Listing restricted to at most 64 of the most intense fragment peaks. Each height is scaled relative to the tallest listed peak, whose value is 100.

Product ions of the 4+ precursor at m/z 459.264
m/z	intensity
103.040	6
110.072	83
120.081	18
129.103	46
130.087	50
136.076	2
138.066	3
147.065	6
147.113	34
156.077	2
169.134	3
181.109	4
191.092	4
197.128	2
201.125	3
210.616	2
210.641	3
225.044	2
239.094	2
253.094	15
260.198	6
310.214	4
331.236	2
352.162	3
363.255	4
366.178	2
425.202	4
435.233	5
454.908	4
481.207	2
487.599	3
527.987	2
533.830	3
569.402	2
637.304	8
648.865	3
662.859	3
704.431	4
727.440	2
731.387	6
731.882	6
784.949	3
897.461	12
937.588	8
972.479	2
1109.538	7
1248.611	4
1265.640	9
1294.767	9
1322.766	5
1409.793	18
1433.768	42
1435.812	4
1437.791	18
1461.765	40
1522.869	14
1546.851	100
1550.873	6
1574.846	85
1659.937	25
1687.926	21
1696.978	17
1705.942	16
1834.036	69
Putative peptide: HDLDRLFPDRPVLLK [confident, 99%]
PTMs: none | Formula: C84H136N24O22 | Calculated monoisotopic mass: 1833.0261 Da | Protein's organism: Bacillus subtilis | Measured neutral mass: 1833.027 Da | Residues the ladder does not order: L6-F7, P8-D9
Peak identities:
| m/z | ion |
|---|---|
| 1546.851 | a13 |
| 1574.846 | b13 |
| 110.072 | imm. H |
| 1834.036 | parent |
| 130.087 | y1-NH3 |
| 129.103 | y1-H2O |
| 1433.768 | a12 |
| 1461.765 | b12 |
| 147.113 | y1 |
| 1659.937 | a14 |
| 1687.926 | b14 |
| 120.081 | imm. F |
| 1696.978 | y14 |
| 253.094 | b2 |
| 897.461 | b7 |
| 1265.640 | b10 |
| 637.304 | b5 |
| 937.588 | y8 |
| 1109.538 | b9 |
| 731.882 | b12²⁺ isotope |
| 731.387 | b12²⁺ |
| 260.198 | y2 |
| 363.255 | y6²⁺ |
| 310.214 | internal PVL |
| 454.908 | b11³⁺ |
| 1248.611 | b10-NH3 |
| 533.830 | y9-H2O²⁺ |
| 169.134 | internal PV-CO |
| 481.207 | b4 |
| 527.987 | y13³⁺ |
| 366.178 | b3 |
| 197.128 | internal PV |
| 569.402 | y5 |

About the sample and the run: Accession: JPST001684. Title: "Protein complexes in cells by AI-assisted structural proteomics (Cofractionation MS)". organism=Bacillus subtilis subsp. subtilis str. 168. Sample details: strain: 168. Digestion was done with trypsin. Run on Q Exactive.